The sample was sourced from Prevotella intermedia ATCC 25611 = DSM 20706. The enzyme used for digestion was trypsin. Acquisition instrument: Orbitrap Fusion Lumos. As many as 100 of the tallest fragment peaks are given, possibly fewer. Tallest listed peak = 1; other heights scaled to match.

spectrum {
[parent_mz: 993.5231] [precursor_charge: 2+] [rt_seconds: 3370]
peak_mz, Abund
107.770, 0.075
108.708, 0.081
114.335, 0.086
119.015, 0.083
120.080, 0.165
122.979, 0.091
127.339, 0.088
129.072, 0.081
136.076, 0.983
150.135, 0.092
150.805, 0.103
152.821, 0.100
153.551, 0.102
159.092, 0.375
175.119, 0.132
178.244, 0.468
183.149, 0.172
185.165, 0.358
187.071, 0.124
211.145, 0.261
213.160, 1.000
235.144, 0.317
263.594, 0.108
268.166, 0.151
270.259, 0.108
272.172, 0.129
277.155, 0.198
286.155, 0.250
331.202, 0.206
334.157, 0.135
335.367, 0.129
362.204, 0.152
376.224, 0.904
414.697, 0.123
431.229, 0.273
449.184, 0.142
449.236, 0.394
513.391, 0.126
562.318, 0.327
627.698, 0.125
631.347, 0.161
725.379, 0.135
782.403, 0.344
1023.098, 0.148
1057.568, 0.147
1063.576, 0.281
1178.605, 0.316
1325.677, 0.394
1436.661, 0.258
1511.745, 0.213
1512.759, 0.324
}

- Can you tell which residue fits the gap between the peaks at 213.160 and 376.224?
  The two peaks differ by 163.064; this matches tyrosine (Y), residue mass 163.063.

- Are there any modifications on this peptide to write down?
  Nope.

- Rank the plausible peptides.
  VLYVWFDAPIGYISNTK
Probability correct: 0.99

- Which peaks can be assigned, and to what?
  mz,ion
120.080,F immonium
136.076,Y immonium
159.092,W immonium
183.149,PI-CO internal
185.165,a2
187.071,DA internal
211.145,PI internal
213.160,b2
268.166,PIG internal
277.155,LY internal
286.155,VW internal
334.157,WF internal
362.204,y3
376.224,b3
431.229,y4-H2O
449.184,WFD internal
449.236,y4
562.318,y5
631.347,PIGYIS internal
725.379,y6
782.403,y7
1063.576,y10
1178.605,y11
1325.677,y12
1511.745,y13
1512.759,y13 13C

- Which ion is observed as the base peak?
  m/z 213.160 is labelled b2, which refers to the first 2 residues (VL), charge 1+.

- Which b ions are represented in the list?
  b2 and b3.